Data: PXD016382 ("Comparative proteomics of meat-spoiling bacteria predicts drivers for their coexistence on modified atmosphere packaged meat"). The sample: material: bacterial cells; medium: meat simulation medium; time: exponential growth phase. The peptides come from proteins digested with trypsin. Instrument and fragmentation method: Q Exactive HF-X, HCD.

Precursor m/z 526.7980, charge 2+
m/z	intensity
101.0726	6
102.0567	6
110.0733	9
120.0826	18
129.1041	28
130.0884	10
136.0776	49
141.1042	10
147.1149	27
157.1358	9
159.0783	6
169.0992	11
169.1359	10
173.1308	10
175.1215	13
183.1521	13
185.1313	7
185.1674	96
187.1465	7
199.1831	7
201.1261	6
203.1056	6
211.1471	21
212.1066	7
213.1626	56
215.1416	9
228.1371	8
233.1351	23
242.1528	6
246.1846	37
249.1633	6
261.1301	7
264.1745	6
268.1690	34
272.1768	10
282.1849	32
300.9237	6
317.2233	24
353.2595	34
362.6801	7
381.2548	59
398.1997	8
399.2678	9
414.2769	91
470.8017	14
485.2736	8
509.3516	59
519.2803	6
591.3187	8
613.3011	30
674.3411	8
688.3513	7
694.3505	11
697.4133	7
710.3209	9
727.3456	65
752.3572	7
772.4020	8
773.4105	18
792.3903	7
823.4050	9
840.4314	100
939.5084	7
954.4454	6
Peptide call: LVINSSTYR
How sure: very strong, 98%
Matched intensity: 35%
Backbone bonds with an ion: 5 of 8
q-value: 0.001
Protein's organism: Carnobacterium maltaromaticum
Observed mass: 1051.581 Da
Ion assignments: 136.0776 immonium Y; 175.1215 y1; 185.1674 a2; 213.1626 b2; 613.3011 y5; 710.3209 y6-NH3; 727.3456 y6; 823.4050 y7-NH3; 840.4314 y7; 939.5084 y8